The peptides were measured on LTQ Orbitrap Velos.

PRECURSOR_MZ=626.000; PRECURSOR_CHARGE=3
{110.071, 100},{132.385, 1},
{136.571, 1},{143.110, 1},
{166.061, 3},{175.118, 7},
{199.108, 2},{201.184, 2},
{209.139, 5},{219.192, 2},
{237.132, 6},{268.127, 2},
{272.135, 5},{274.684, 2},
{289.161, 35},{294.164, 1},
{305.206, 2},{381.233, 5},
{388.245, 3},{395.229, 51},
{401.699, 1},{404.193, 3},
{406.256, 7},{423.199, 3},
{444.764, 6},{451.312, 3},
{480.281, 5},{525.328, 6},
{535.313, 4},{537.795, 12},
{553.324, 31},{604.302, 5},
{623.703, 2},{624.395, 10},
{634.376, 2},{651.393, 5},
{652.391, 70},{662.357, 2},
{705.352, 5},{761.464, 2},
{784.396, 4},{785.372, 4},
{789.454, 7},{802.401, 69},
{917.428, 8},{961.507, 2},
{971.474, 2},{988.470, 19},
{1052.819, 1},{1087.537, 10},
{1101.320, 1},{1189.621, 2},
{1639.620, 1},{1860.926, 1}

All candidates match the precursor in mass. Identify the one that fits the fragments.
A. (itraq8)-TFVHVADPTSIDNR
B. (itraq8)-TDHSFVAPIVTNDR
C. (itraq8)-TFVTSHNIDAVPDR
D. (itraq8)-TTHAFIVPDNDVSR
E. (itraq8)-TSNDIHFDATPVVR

A

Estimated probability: 99%
Assigned peaks: y1 at 175.118, y2 at 289.161, y3 at 404.193, y5 at 604.302, y6 at 705.352, y7 at 802.401, y7++ at 401.699, y8 at 917.428, y9 at 988.470, y10 at 1087.537, b1 at 406.256, b2 at 553.324, b3 at 652.391, b4 at 789.454, b4++ at 395.229, b5++ at 444.764, b6++ at 480.281, b7++ at 537.795, y2-NH3 at 272.135, y2-NH3++ at 136.571, y7-H2O at 784.396, y7-NH3 at 785.372, b2-H2O at 535.313, b3-H2O at 634.376, a2 at 525.328, a3 at 624.395, a4 at 761.464, int PT at 199.108, int VH-CO at 209.139, int VH at 237.132, int HVAD at 423.199, immonium H at 110.071, tag ion at 305.206